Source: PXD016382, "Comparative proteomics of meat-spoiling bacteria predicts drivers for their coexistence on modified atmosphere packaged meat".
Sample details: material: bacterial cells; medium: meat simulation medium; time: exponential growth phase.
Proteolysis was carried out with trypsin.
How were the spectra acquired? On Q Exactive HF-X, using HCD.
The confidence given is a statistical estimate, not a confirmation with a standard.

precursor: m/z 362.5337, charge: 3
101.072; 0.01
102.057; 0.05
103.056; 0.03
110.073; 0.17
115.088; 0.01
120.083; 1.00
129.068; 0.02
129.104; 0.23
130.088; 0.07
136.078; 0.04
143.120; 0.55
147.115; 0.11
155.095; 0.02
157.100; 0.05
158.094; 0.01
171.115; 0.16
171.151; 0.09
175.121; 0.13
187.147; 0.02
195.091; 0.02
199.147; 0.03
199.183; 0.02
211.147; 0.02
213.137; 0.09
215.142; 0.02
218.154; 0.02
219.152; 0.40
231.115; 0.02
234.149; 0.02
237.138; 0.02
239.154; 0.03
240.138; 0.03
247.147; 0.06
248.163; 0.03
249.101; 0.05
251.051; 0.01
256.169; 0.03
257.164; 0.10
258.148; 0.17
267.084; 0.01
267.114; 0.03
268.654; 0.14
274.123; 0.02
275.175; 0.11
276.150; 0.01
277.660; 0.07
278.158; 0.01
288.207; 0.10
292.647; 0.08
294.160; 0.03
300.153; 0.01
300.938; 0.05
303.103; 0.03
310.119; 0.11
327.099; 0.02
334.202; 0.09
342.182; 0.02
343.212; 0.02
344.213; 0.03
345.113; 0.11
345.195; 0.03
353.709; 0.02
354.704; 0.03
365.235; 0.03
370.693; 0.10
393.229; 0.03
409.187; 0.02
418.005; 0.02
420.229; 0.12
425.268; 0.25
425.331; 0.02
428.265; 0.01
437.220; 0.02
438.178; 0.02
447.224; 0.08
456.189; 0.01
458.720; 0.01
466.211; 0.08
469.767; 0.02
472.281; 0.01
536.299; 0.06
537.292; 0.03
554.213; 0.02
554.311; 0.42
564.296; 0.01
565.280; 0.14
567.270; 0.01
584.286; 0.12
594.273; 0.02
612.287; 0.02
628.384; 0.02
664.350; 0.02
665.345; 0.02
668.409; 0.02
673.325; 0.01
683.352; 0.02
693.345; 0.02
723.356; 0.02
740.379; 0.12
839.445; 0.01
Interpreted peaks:
147.12  y1
275.18  y2
447.22  y4
584.29  y5
292.65  y5(2+)
683.35  y6
342.18  y6(2+)
740.38  y7
370.69  y7(2+)
839.45  y8
420.23  y8(2+)
469.77  y9(2+)
247.15  b2
129.10  y1-18
130.09  y1-17
257.16  y2-18
258.15  y2-17
665.35  y6-18
723.36  y7-17
219.15  a2
256.17  VVG internal
294.16  GVH internal
310.12  HGD internal
393.23  VGVH internal
409.19  VHGD internal
438.18  HGDQ internal
101.07  imm(Q)
110.07  imm(H)
120.08  imm(F)
Putative peptide: FVVGVHGDQK (0.99)
Elemental formula: C49H76N14O14
Precursor error: +11.7 ppm
Matched intensity: 48%
Bonds covered: 8 of 9
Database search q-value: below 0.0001
Protein: Probable nicotinate-nucleotide adenylyltransferase (nadD, A0AB35FX81)
Residues: 148-157
Precursor neutral mass: 1084.579 Da
Order not fixed by the main ion series: G7-D8